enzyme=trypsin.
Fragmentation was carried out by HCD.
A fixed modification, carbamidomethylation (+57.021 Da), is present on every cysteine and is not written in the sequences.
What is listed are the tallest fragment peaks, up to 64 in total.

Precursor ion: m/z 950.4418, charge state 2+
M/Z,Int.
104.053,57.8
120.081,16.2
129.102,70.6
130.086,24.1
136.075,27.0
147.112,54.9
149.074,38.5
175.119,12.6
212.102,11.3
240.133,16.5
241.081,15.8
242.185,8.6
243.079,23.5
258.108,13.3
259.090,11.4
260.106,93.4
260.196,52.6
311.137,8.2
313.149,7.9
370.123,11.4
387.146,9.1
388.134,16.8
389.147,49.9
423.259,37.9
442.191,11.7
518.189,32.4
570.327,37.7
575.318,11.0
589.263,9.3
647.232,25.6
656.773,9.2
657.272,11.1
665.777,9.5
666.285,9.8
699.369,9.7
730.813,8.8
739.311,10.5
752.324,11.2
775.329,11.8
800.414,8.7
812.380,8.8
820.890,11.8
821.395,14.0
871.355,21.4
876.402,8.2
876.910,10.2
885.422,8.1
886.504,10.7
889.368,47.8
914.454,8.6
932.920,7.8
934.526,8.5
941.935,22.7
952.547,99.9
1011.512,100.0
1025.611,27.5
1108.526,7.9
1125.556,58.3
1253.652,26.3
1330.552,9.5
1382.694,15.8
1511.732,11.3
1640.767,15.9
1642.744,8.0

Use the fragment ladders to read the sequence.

The 2+ precursor at m/z 950.4418 corresponds to a neutral mass of 1898.869 Da.

The y ions, taken from the C-terminus, build up from water plus a proton (19.018):
y1 147.112: +128.094 = K
y2 260.196: +113.084 = L/I
y3 423.259: +163.063 = Y
y4 570.327: +147.068 = F
y5 699.369: +129.042 = E
y6 800.414: +101.045 = T
y7 914.454: +114.040 = N
y8 1011.512: +97.058 = P
y9 1125.556: +114.044 = N
y10 1253.652: +128.096 = K
y11 1382.694: +129.042 = E
y12 1511.732: +129.038 = E
y13 1640.767: +129.035 = E
Remaining mass between the last y ion and MH+: 259.11 = perhaps C(+57.02) + V, or M + Q (order unknown)

Beginning at a proton (1.007), read the b ions from the N-terminus:
b2 260.106: +259.099 = perhaps C(+57.02) + V, or M + Q (order unknown)
b3 389.147: +129.041 = E
b4 518.189: +129.042 = E
b5 647.232: +129.043 = E
b6 775.329: +128.097 = K
b7 889.368: +114.039 = N
b ion 1330.552: +441.184 = an unread stretch

What the steps support is <259.099>EEEKNPNTEFYLK; they leave the rest open. Any L could be I.

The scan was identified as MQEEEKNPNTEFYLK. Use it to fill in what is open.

- MQ: calculated 259.099, observed 259.099
The peptide's calculated mass is 1898.872 Da.

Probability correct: 99%
Ions assigned:
y1 147.112
y2 260.196
y3 423.259
y4 570.327
y5 699.369
y6 800.414
y7 914.454
y8 1011.512
y9 1125.556
y10 1253.652
y11 1382.694
y12 1511.732
y13 1640.767
y13^2 820.890
b2 260.106
b3 389.147
b4 518.189
b5 647.232
b6 775.329
b7 889.368
b11 1330.552
b11^2 665.777
b12^2 739.311
y1-H2O 129.102
y1-NH3 130.086
y2-H2O 242.185
y9-NH3 1108.526
y13-NH3^2 812.380
y14-NH3^2 876.402
b2-NH3 243.079
b7-H2O 871.355
b11-H2O^2 656.773
b11-NH3^2 657.272
p-NH3^2 941.935
int(NP) 212.102
int(EE-H2O) 241.081
int(QE) 258.108
int(EE) 259.090
int(FY) 311.137
int(PNT) 313.149
int(EEE-H2O) 370.123
int(EEE) 388.134
int(PNTE) 442.191
int(PNTEF) 589.263
int(PNTEFY) 752.324
Imm-M 104.053
Imm-F 120.081
Imm-Y 136.075
y13^2+i 821.395
y14-NH3^2+i 876.910